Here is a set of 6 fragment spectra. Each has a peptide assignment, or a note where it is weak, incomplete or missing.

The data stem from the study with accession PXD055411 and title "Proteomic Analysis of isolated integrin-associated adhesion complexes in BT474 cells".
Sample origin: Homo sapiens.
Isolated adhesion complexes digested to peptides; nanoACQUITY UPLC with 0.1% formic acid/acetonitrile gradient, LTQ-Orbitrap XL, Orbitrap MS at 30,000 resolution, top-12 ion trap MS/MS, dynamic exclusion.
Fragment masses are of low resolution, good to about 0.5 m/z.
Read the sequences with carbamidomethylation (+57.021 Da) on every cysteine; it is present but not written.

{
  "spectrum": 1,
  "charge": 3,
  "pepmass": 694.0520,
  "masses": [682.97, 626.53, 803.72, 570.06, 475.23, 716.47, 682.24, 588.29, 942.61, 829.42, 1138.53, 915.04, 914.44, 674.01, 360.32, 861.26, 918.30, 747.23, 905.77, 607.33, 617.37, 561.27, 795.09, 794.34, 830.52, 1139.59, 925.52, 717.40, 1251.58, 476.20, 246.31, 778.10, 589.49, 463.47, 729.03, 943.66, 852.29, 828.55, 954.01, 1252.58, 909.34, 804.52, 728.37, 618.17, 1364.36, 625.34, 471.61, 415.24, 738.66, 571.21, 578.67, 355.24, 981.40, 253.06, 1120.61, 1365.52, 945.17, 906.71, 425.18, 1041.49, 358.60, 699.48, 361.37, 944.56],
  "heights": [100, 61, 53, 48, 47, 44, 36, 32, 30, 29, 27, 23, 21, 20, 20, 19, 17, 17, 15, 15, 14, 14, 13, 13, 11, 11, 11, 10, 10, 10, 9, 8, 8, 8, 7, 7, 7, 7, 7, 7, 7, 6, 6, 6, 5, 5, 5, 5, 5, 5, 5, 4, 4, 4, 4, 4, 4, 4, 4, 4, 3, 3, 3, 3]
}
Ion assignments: none
Best hit: none found

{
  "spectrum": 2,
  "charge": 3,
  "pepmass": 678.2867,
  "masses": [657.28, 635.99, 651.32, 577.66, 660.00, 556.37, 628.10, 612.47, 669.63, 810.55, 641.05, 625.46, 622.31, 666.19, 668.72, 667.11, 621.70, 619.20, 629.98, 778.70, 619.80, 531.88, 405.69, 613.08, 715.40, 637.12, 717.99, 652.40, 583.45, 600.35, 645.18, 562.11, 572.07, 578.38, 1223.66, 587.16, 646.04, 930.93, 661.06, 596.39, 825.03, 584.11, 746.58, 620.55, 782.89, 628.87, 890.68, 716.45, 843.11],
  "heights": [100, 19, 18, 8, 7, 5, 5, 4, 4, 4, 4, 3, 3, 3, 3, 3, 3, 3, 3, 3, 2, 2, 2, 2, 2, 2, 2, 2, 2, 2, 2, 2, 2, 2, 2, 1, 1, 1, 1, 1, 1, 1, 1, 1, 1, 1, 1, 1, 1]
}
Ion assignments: none
Best hit: unidentified

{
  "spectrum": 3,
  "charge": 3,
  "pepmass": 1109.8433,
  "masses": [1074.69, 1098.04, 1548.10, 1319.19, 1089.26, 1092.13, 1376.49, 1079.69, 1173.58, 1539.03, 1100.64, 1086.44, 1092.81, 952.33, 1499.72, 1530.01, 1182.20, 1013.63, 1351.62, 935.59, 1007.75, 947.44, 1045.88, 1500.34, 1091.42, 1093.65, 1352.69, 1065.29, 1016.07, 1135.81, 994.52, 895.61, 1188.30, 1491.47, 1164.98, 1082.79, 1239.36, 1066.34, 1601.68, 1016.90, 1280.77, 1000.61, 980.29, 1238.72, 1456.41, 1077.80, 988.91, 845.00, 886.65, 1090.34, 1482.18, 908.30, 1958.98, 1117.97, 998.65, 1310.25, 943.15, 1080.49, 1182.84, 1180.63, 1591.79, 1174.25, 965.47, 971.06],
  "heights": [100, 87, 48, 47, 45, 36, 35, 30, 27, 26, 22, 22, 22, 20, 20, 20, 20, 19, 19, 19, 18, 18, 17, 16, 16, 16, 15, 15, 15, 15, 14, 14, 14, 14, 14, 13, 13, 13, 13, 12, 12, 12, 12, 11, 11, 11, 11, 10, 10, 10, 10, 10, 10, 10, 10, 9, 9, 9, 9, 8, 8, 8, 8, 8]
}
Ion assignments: {"y9": 935.59, "y11": 1079.69, "y12": 1180.63, "y15": 1351.62, "y18²⁺": 845.00, "y19²⁺": 895.61, "y20²⁺": 952.33, "y21²⁺": 1016.07, "y22²⁺": 1089.26, "y24²⁺": 1182.20, "y25²⁺": 1238.72, "y27²⁺": 1376.49, "y28²⁺": 1456.41, "y28³⁺": 971.06, "y29²⁺": 1499.72, "b8": 965.47, "b17²⁺": 988.91, "b19²⁺": 1045.88, "b20²⁺": 1074.69, "b30²⁺": 1548.10, "b8-H2O": 947.44, "b23-H2O²⁺": 1188.30, "y15+i": 1352.69}
Best hit: EAESCDCLQGFQLTHSLGGGTGSGM(+15.99)GTLLISK, 0.90
Calculated mass: 3326.5217 Da

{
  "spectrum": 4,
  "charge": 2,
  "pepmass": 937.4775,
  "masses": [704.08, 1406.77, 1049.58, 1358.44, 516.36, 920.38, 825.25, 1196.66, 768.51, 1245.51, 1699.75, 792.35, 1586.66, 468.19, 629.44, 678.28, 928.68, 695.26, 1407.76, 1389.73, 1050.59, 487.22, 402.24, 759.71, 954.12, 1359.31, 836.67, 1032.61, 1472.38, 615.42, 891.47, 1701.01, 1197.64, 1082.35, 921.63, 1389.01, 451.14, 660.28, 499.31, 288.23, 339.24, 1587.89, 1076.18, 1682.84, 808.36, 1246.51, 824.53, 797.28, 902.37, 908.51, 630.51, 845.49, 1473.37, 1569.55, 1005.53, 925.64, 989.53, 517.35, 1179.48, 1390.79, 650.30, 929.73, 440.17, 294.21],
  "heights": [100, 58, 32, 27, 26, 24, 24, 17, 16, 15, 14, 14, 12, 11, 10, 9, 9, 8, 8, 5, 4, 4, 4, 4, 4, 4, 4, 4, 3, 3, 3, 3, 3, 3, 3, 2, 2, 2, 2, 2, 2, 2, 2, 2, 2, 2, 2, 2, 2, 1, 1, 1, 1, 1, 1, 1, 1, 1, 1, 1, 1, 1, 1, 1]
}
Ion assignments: {"y3": 402.24, "y4": 516.36, "y5": 629.44, "y6": 792.35, "y7": 920.38, "y8": 1049.58, "y9": 1196.66, "y11": 1406.77, "y11²⁺": 704.08, "y12²⁺": 768.51, "b4": 468.19, "b6": 678.28, "b7": 825.25, "b9": 1082.35, "b10": 1245.51, "b11": 1358.44, "b13": 1586.66, "b14": 1699.75, "y8-NH3": 1032.61, "y11-NH3": 1389.73, "b4-NH3": 451.14, "b6-H2O": 660.28, "y11-H2O²⁺ or y11-NH3²⁺": 695.26, "parent-H2O²⁺": 928.68, "y4+i": 517.35, "y5+i": 630.51, "y8+i": 1050.59, "y9+i": 1197.64, "b10+i": 1246.51, "b11+i": 1359.31, "y11-NH3+i": 1390.79, "y11+i": 1407.76}
Best hit: (-17.03)-QNLEPLFEQYINNLR, 0.99
Calculated mass: 1872.9370 Da

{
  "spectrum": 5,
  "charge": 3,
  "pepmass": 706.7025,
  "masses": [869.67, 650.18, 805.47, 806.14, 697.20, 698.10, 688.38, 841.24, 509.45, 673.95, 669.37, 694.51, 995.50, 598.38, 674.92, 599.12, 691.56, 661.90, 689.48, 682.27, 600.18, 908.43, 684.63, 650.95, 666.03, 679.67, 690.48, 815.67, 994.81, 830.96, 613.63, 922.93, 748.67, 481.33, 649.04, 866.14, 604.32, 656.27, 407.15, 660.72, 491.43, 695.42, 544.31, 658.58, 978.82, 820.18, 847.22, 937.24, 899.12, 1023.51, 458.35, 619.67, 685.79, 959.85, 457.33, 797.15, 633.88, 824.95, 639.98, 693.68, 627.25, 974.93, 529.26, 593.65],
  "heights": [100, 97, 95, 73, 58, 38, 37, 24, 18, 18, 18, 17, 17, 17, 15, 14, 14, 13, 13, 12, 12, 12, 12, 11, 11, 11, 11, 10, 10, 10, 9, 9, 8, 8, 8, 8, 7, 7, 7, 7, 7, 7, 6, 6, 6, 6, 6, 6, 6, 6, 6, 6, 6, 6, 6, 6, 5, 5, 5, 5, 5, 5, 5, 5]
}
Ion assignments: {"y4": 458.35, "y12²⁺": 598.38, "y16²⁺": 805.47, "y17²⁺": 841.24, "y18²⁺": 869.67, "y20³⁺": 650.18, "y21³⁺": 669.37, "b6": 509.45, "b18²⁺": 830.96, "b7-H2O": 604.32}
Best hit: LGPLGAP(+15.99)GEDGRPGP(+15.99)P(+15.99)GSIGIR, 0.60; or LGPLGAP(+15.99)GEDGRP(+15.99)GP(+15.99)PGSIGIR, 0.20; or LGPLGAP(+15.99)GEDGRP(+15.99)GPP(+15.99)GSIGIR, 0.10
These differ only in where the modification sits.
Organism: Homo sapiens

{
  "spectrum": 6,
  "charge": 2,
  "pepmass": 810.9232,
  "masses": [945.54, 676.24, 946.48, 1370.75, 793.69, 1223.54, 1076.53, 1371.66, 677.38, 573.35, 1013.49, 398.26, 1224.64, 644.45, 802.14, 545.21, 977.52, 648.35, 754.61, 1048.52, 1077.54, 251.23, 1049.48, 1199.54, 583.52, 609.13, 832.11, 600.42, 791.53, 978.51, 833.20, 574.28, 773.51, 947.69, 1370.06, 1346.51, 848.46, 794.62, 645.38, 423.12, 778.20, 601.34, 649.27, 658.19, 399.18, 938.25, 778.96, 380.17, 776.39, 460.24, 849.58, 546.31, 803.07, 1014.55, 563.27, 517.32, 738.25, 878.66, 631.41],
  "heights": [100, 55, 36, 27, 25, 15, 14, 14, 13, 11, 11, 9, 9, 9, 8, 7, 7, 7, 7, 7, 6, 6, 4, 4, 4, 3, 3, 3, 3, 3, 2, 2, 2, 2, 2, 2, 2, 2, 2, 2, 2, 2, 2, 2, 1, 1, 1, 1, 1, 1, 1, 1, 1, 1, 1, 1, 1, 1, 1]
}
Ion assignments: {"y5": 573.35, "y6": 644.45, "y7": 791.53, "y8": 848.46, "y9": 945.54, "y10": 1076.53, "y11": 1223.54, "y12": 1370.75, "y13²⁺": 754.61, "b2": 251.23, "b3": 398.26, "b4": 545.21, "b5": 676.24, "b8": 977.52, "b9": 1048.52, "a5": 648.35, "parent-H2O²⁺": 802.14, "b3+i": 399.18, "b4+i": 546.31, "y5+i": 574.28, "y6+i": 645.38, "b5+i": 677.38, "y8+i": 849.58, "y9+i": 946.48, "b8+i": 978.51, "b9+i": 1049.48, "y10+i": 1077.54, "y11+i": 1224.64, "y12+i": 1371.66}
Best hit: LHFFMPGFAP(+15.99)LTAR, 0.60